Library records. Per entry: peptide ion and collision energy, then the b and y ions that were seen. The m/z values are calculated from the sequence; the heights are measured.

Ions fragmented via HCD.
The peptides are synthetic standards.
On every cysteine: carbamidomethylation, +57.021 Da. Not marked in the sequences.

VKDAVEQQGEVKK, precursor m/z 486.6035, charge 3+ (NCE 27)
147.113 67 y1
187.642 6 y3^2
228.171 126 b2
252.163 2 y4^2
257.155 6 b5^2
275.208 53 y2
280.674 23 y5^2
321.676 37 b6^2
343.198 31 b3
344.703 20 y6^2
374.276 63 y3
385.706 58 b7^2
408.732 48 y7^2
414.235 56 b4
449.735 20 b8^2
473.254 74 y8^2
478.246 5 b9^2
503.319 27 y4
513.303 97 b5
522.788 90 y9^2
542.767 10 b10^2
558.306 105 y10^2
560.340 304 y5
592.301 3 b11^2
615.820 999 y11^2
642.346 82 b6
656.349 7 b12^2
679.867 335 y12^2
688.399 129 y6
770.404 40 b7
816.457 51 y7
898.463 5 b8
945.500 54 y8
955.484 2 b9
1044.568 10 y9
1084.527 14 b10
1115.605 4 y10
1183.595 11 b11
1230.632 3 y11

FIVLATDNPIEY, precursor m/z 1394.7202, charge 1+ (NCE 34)
182.081 21 y1
261.160 999 b2
311.124 73 y2
360.228 952 b3
424.208 24 y3
473.312 179 b4
521.261 225 y4
544.349 96 b5
635.304 21 y5
645.397 18 b6
760.424 31 b7
874.467 21 b8
971.520 14 b9

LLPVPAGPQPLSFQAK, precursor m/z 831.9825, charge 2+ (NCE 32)
147.113 101 y1
218.150 41 y2
227.175 192 b2
324.228 148 b3
493.277 56 y4
508.282 52 y9^2
536.793 50 y10^2
572.311 41 y11^2
580.309 69 y5
620.838 999 y12^2
670.372 36 y13^2
693.393 41 y6
718.898 38 y14^2
790.446 494 y7
1015.557 172 y9
1072.579 240 y10
1143.616 72 y11
1240.668 710 y12
1339.737 63 y13
1436.790 41 y14

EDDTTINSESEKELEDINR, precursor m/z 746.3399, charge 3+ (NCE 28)
175.119 15 y1
245.077 67 b2
289.162 27 y2
360.104 37 b3
380.203 3 y6^2
402.246 87 y3
461.151 37 b4
508.772 34 y8^2
517.273 92 y4
562.199 21 b5
573.293 14 y9^2
616.810 86 y10^2
646.315 135 y5
675.283 23 b6
675.289 23 b12^2
681.331 63 y11^2
724.847 254 y12^2
739.810 3 b13^2
759.400 96 y6
781.868 999 y13^2
789.326 4 b7
838.410 599 y14^2
888.442 81 y7
888.934 508 y15^2
939.458 155 y16^2
996.971 189 y17^2
1016.537 38 y8
1054.485 37 y18^2
1145.580 11 y9
1232.612 25 y10
1361.654 7 y11
1448.686 9 y12
1562.729 7 y13

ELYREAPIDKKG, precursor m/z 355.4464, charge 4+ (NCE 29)
204.134 528 y2
329.200 999 y6^2
332.229 357 y3
338.529 412 y9^3
392.884 446 y10^3
429.240 66 y8^2
447.256 849 y4
560.340 328 y5
657.393 108 y6

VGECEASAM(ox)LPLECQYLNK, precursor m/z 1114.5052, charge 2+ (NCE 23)
147.113 45 y1
261.156 196 y2
374.240 137 y3
446.170 76 b4
537.303 106 y4
575.213 92 b5
646.250 192 b6
665.362 61 y5
733.282 105 b7
804.319 148 b8
825.392 190 y6
951.355 256 b9
954.435 113 y7
971.939 72 y16^2
1036.460 94 y17^2
1064.439 614 b10
1064.971 24 y18^2
1164.572 999 y9
1274.576 68 b12
1277.656 231 y10
1403.618 83 b13
1424.691 148 y11
1495.728 106 y12
1582.760 110 y13
1653.797 56 y14

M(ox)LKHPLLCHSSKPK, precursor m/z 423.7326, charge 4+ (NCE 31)
147.113 232 y1
244.166 631 y2
389.222 137 b3
389.550 999 y10^3
422.211 174 y7^2
459.293 187 y4
478.753 477 y8^2
526.281 451 b4
535.295 366 y9^2
546.325 511 y5
583.821 750 y10^2
652.351 221 y11^2
683.383 215 y6
843.414 130 y7

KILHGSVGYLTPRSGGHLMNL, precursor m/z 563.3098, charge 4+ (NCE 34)
132.102 999 y1
242.186 168 b2
246.145 305 y2
246.668 173 b4^2
275.179 73 b5^2
314.168 36 y5^2
318.695 179 b6^2
355.270 59 b3
368.229 44 b7^2
377.185 101 y3
478.272 68 b9^2
492.329 61 b4
541.282 207 y10^2
541.970 99 b16^3
587.657 191 b17^3
591.806 79 y11^2
632.656 68 y18^3
636.383 65 b6
648.348 134 y12^2
670.351 125 y19^3
684.350 66 y6
708.046 99 y20^3
729.880 72 y13^2
758.390 234 y14^2
812.452 440 b16^2
880.981 245 b17^2

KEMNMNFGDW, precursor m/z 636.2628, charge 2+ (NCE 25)
205.097 783 y1
258.145 16 b2
320.124 433 y2
374.659 19 b6^2
377.146 104 y3
389.185 103 b3
448.194 25 b7^2
476.704 9 b8^2
503.228 53 b4
524.214 151 y4
534.218 30 b9^2
634.269 168 b5
638.257 97 y5
748.312 195 b6
769.297 26 y6
883.340 23 y7
895.380 218 b7
952.402 216 b8
1014.381 11 y8
1067.428 999 b9

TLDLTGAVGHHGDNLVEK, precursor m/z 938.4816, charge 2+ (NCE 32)
147.113 562 y1
215.139 364 b2
276.155 290 y2
330.166 999 b3
717.360 357 y14^2
751.373 352 b15^2
774.399 350 y7
831.416 590 y16^2
865.429 296 b17^2
911.458 263 y8
1105.538 822 y10
1332.666 594 y13
1433.713 367 y14

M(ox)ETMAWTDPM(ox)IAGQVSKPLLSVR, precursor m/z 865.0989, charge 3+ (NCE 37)
175.119 396 y1
277.085 858 b2
361.219 233 y3
378.133 632 b3
474.303 103 y4
580.211 114 b5
627.880 63 y12^2
684.440 999 y6
806.466 322 y15^2
812.535 261 y7
899.567 759 y8
998.636 363 y9
1126.694 162 y10
1183.716 816 y11
1254.753 881 y12
1367.837 203 y13

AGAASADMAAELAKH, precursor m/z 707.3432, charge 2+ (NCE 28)
129.066 42 b2
156.077 999 y1
200.103 241 b3
271.140 159 b4
284.172 92 y2
355.209 77 y3
358.172 77 b5
429.209 48 b6
468.293 83 y4
544.236 73 b7
597.336 102 y5
607.795 230 y12^2
643.314 137 y13^2
668.373 149 y6
739.410 200 y7
746.314 37 b9
870.450 124 y8
946.393 35 b11
985.477 236 y9
1056.514 219 y10
1059.478 50 b12
1143.546 248 y11

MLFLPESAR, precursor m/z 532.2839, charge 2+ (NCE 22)
175.119 6 y1
245.132 549 b2
280.145 87 y5^2
333.188 14 y3
336.687 19 y6^2
392.200 551 b3
410.222 54 y7^2
462.231 13 y4
466.764 32 y8^2
505.284 169 b4
559.283 999 y5
602.337 5 b5
672.367 211 y6
731.380 1 b6
819.436 574 y7
932.520 46 y8